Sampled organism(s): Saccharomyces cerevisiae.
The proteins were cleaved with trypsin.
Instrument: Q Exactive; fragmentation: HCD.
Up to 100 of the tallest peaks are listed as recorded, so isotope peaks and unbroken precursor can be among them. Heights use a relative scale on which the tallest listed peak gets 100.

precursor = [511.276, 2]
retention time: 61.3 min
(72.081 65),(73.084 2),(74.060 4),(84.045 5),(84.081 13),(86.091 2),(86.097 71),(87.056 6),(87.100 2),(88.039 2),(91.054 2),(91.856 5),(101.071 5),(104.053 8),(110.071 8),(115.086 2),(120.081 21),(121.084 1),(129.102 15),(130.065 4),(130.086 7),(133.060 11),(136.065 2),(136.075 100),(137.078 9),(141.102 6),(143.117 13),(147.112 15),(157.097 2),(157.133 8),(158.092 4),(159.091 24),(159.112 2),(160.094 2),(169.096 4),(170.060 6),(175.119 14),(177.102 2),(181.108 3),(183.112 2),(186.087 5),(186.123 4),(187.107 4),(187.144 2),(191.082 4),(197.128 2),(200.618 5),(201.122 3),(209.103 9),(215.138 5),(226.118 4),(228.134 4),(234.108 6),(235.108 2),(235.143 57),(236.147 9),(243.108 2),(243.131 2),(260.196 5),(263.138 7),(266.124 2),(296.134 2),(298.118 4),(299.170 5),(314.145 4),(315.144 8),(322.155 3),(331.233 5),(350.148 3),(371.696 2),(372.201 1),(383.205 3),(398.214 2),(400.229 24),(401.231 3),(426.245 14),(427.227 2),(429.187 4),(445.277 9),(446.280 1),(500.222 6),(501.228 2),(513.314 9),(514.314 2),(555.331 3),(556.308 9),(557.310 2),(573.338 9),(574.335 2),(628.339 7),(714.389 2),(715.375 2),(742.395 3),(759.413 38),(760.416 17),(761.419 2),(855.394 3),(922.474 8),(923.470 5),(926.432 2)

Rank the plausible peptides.
VYWQNALK
Probability: 0.99

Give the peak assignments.
72.08: Imm-V | 73.08: Imm-V isotope | 84.05: Imm-Q-NH3 | 84.08: Imm-K-NH3 | 86.10: Imm-L/I | 87.06: Imm-N | 87.10: Imm-L/I isotope | 101.07: Imm-Q | 129.10: y1-H2O | 130.09: y1-NH3 | 136.08: Imm-Y | 137.08: Imm-Y isotope | 147.11: y1 | 158.09: internal NA-CO | 159.09: Imm-W | 160.09: Imm-W isotope | 186.09: internal NA | 235.14: a2 | 236.15: a2 isotope | 243.11: internal QN | 260.20: y2 | 263.14: b2 | 299.17: internal NAL | 314.15: internal QNA | 315.14: internal WQ | 322.16: internal YW-CO | 331.23: y3 | 350.15: internal YW | 371.70: y6-NH3^2+ | 372.20: y6-NH3^2+ isotope | 427.23: internal QNAL | 429.19: internal WQN | 445.28: y4 | 446.28: y4 isotope | 500.22: internal WQNA | 501.23: internal WQNA isotope | 556.31: y5-NH3 | 557.31: y5-NH3 isotope | 573.34: y5 | 759.41: y6 | 760.42: y6 isotope | 761.42: y6 2nd isotope | 922.47: y7 | 923.47: y7 isotope